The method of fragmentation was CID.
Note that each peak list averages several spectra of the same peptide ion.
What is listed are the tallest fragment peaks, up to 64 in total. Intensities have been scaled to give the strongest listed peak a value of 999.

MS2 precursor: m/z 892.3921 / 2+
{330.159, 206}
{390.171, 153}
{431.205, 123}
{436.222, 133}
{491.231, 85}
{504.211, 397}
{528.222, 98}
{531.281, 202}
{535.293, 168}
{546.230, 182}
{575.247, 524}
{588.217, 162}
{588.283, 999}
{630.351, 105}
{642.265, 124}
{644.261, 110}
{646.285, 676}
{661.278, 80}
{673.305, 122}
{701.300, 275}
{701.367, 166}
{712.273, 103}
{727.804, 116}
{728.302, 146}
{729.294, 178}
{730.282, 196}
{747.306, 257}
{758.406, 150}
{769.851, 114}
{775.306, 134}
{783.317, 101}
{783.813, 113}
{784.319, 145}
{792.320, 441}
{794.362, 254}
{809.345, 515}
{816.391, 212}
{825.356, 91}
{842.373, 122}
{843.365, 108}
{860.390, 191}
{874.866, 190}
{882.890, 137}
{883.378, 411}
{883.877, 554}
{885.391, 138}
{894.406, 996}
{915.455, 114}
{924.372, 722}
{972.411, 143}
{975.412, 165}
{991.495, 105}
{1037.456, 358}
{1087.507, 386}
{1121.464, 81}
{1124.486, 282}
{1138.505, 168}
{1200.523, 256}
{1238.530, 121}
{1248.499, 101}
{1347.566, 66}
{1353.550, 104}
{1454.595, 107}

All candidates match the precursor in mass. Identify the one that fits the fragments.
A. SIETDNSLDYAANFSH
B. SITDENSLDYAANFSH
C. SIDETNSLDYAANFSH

Choice A (SIETDNSLDYAANFSH). How many b and y ions match? 19 for A, 15 for B and 15 for C.

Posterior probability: 0.99
Marked peaks: 330.159 b3 | 390.171 y3 | 431.205 b4 | 504.211 y4 | 528.222 b5-H2O | 546.230 b5 | 575.247 y5 | 642.265 b6-H2O | 646.285 y6 | 727.804 y13 2+ | 728.302 y13 2+ M+1 | 729.294 b7-H2O | 730.282 b7-NH3 | 747.306 b7 | 783.317 y14-H2O 2+ | 783.813 y14-NH3 2+ | 784.319 y14-NH3 2+ M+1 | 792.320 y14 2+ | 809.345 y7 | 842.373 b8-H2O | 843.365 b8-NH3 | 860.390 b8 | 883.378 p-H2O 2+ | 883.877 p-NH3 2+ | 924.372 y8 | 975.412 b9 | 1037.456 y9 | 1121.464 b10-NH3 | 1124.486 y10 | 1238.530 y11 | 1353.550 y12 | 1454.595 y13